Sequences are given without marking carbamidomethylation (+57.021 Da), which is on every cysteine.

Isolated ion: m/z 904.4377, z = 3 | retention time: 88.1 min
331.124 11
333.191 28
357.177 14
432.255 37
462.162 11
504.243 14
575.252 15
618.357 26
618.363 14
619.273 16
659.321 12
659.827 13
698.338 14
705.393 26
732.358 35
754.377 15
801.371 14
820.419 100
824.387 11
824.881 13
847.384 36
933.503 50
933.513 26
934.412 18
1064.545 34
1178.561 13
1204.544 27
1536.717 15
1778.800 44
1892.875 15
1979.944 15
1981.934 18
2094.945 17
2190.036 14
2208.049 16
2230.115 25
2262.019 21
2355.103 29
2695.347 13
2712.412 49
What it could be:
  ADAVFDLDSGNVISDQMLDSSVVSAR	0.99
Precursor error: +5.8 ppm; Protein match: Uncharacterized protein (A0A6M4B741); Precursor neutral mass: 2710.291 Da; Order not shown by the fragments: A1-V4, G10-V12, I13-Q16, S21-V22, S24-R26
Peaks accounted for: 331.124 (int SDQ), 333.191 (y3), 357.177 (b4), 432.255 (y4), 504.243 (b5), 618.357 (y6), 619.273 (b6), 705.393 (y7), 732.358 (b7), 754.377 (y14 2+), 820.419 (y8), 847.384 (b8), 933.503 (y9), 934.412 (b9), 1064.545 (y10), 1204.544 (b12), 1778.800 (b17), 1979.944 (y19), 2190.036 (y21-H2O), 2208.049 (y21), 2262.019 (b22-H2O), 2355.103 (y22)

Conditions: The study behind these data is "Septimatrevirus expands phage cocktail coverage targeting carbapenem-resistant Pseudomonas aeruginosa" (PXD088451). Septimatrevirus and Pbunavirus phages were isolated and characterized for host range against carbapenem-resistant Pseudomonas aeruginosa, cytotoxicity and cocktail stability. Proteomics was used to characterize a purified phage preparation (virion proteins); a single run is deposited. Digestion enzyme: trypsin. Analysis was carried out on timsTOF HT.